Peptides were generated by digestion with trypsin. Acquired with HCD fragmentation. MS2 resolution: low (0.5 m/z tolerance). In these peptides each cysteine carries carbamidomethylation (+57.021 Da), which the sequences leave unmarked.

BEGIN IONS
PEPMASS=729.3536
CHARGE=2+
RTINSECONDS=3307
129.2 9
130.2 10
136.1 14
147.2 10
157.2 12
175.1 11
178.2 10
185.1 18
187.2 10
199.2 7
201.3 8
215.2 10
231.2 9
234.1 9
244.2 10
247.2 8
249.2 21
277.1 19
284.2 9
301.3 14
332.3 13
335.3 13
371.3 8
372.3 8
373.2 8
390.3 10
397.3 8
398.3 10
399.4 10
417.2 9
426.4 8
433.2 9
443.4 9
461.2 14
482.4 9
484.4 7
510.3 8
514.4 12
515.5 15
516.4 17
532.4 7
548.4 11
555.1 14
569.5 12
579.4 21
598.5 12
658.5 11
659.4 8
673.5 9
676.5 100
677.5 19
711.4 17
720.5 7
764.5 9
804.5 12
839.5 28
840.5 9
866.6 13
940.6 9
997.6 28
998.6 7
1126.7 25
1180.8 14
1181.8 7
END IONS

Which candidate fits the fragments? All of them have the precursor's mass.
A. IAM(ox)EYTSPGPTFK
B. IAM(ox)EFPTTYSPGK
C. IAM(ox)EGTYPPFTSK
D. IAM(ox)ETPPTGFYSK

Selected: C, IAM(ox)EGTYPPFTSK. Match counts for b and y ions: 6 for A, 7 for B, 13 for C and 9 for D.

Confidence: 99%
Identified fragments: y1-H2O (129.2), y1-NH3 (130.2), Imm-Y (136.1), y1 (147.2), a2 (157.2), b2 (185.1), y2 (234.1), b3 (332.3), y3 (335.3), a4 (433.2), b4-H2O (443.4), b4 (461.2), y4 (482.4), y5 (579.4), y6-H2O (658.5), y6 (676.5), y6 iso1 (677.5), precursor-H2O++ (720.5), b7-H2O (764.5), y7 (839.5), y7 iso1 (840.5), y8 (940.6), y9 (997.6), y9 iso1 (998.6), y10 (1126.7)